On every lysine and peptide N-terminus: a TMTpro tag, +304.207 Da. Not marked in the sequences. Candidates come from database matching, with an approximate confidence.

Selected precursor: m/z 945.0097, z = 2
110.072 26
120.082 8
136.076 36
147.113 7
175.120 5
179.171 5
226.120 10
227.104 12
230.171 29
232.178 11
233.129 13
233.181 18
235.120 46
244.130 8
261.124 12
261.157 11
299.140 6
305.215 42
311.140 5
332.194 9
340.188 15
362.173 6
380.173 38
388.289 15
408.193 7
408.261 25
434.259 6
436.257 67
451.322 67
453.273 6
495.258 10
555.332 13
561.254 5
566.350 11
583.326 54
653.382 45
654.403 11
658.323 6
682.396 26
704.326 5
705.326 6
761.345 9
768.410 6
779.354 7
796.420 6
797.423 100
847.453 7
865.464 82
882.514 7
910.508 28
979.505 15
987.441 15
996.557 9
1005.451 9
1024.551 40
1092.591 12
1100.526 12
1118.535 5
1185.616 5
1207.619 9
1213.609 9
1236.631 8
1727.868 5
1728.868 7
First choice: MFVDLNPDSDK
Confidence: secure, 99%
Chemical formula: C71[13C]14H135N15[15N]4O26S
Theoretical neutral mass: 1887.9897 Da
Mass error: +8.0 ppm
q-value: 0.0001
Residues the ladder does not order: none
Fragment matches:
Imm-F	120.082
tag ion	305.215
FVD internal	362.173
a1	408.261
b1	436.257
y1	451.322
a2	555.332
y2	566.350
b2	583.326
y3	653.382
a3	654.403
b3	682.396
y4	768.410
b4	797.423
y5-H2O	847.453
y5	865.464
a5	882.514
b5	910.508
y6	979.505
a6	996.557
b6	1024.551
y7	1092.591
y8	1207.619
b8	1236.631

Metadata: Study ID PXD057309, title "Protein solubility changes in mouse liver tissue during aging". The biological material was derived from Mus musculus. The study examines how protein solubility changes in mouse liver with age, profiling soluble and insoluble (insolubilome) protein fractions. Liver tissue fractions from mice of different ages were TMT 18-plex labelled, pooled and fractionated, so each run holds all conditions. Proteins were proteolysed with trypsin. MS instrument: Orbitrap Exploris 480 | fragmentation: HCD.